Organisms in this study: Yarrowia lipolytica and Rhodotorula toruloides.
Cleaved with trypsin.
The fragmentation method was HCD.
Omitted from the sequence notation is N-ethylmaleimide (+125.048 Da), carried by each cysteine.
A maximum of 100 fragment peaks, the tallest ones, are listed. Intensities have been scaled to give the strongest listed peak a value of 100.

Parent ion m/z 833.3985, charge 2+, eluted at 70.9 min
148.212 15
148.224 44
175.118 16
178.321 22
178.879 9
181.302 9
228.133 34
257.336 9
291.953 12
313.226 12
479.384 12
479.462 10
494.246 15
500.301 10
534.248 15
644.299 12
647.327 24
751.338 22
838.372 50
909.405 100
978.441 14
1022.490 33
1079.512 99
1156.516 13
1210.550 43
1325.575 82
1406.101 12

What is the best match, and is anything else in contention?
GGLIDMGIASGAESMTR - 99%

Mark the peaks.
y1 = 175.118, y7 = 751.338, y8 = 838.372, y9 = 909.405, y10 = 1022.490, y11 = 1079.512, y12 = 1210.550, y13 = 1325.575, b3 = 228.133, b7 = 644.299

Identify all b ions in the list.
b3 and b7.